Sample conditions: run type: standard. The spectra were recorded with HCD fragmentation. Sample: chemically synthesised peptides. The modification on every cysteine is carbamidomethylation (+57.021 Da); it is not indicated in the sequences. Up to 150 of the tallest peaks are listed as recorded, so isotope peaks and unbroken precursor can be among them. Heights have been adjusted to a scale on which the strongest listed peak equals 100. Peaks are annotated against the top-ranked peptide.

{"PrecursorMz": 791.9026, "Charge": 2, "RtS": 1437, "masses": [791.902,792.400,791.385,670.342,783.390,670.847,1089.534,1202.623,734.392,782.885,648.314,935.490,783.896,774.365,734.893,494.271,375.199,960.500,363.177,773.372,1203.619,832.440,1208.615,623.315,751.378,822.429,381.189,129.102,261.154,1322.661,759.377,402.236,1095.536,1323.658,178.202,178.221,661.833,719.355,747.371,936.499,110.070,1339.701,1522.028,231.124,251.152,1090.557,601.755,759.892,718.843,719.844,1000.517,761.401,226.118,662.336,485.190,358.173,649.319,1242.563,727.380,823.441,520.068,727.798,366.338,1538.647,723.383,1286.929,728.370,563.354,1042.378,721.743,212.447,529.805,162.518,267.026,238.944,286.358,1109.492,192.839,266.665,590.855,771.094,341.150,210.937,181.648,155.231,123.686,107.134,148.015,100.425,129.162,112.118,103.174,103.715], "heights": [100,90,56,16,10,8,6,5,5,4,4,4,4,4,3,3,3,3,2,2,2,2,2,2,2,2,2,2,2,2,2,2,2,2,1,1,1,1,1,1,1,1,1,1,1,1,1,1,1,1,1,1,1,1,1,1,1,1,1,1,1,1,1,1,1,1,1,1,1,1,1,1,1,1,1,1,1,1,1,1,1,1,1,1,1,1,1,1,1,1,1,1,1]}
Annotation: 791.902 = prec^2, 792.400 = prec^2 13C, 670.342 = y11^2, 783.390 = prec-NH3^2, 670.847 = y11^2 13C, 1089.534 = y9, 1202.623 = y10, 734.392 = y12^2, 782.885 = prec-H2O^2, 648.314 = y5, 935.490 = b8, 783.896 = prec-NH3^2 13C, 734.893 = y12^2 13C, 494.271 = b4, 375.199 = y3, 960.500 = y8, 363.177 = b3-H2O, 1203.619 = y10 13C, 832.440 = y7, 1208.615 = b10, 623.315 = b5, 751.378 = b6, 822.429 = b7, 381.189 = b3, 129.102 = y1-H2O, 261.154 = y2, 1322.661 = b11, 1095.536 = b9, 1323.658 = b11 13C, 661.833 = b11^2, 936.499 = b8 13C, 110.070 = Imm-H, 1339.701 = y11, 251.152 = HL internal, 718.843 = b12^2, 761.401 = y6, 226.118 = b2-H2O, 662.336 = b11^2 13C, 358.173 = y3-NH3, 649.319 = y5 13C, 723.383 = a6
Best match: DKHLEQAICINNK
P(correct): 99%
Elemental formula: C66H111N21O22S | Calculated mass: 1581.7933 Da | Precursor error: -1.7 ppm | Backbone bonds with an ion: 12 of 12 | Observed mass: 1581.791 Da